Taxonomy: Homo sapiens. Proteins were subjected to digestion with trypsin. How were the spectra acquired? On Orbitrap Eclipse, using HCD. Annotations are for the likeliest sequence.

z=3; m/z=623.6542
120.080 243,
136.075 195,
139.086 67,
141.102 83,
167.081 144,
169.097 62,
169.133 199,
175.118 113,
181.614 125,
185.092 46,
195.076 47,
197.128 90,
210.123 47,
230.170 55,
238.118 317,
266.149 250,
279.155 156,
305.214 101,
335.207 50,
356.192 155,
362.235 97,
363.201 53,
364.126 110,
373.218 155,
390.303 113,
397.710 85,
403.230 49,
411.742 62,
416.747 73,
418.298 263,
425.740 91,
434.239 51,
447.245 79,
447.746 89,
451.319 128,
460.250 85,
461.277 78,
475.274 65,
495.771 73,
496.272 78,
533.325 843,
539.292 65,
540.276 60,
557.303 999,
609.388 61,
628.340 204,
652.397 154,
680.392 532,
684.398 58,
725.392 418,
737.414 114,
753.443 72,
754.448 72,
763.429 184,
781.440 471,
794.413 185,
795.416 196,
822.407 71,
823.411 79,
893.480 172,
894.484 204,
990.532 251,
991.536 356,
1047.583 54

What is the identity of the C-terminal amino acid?
Arginine (R)

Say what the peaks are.
m/z 120.080: imm. F
m/z 141.102: int(PA-CO)
m/z 167.081: int(PS-H2O)
m/z 169.097: int(PA)
m/z 169.133: int(PV-CO)
m/z 175.118: y1
m/z 185.092: int(PS)
m/z 197.128: int(PV)
m/z 266.149: int(PAP)
m/z 279.155: y5^2
m/z 305.214: intact tag
m/z 356.192: y3-NH3
m/z 363.201: y7^2
m/z 364.126: int(PVS[Phospho])
m/z 373.218: y3
m/z 390.303: a1
m/z 397.710: y8-H3PO4^2
m/z 418.298: b1
m/z 447.245: y9-H3PO4^2
m/z 447.746: y9-H3PO4^2 13C
m/z 460.250: y4
m/z 495.771: y10-H3PO4^2
m/z 496.272: y10-H3PO4^2 13C
m/z 533.325: b2
m/z 539.292: y5-H2O
m/z 540.276: y5-NH3
m/z 557.303: y5
m/z 628.340: y6
m/z 652.397: a3
m/z 680.392: b3
m/z 725.392: y7
m/z 753.443: a4
m/z 763.429: b4-H2O
m/z 781.440: b4
m/z 794.413: y8-H3PO4
m/z 893.480: y9-H3PO4
m/z 990.532: y10-H3PO4

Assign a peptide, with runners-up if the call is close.
[TMTpro]-IDFTPVS[Phospho]PAPSPTR [99%]

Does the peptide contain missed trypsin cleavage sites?
No site was missed.

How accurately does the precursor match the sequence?
m/z calculated: 623.6541. Resulting error: +0.1 ppm.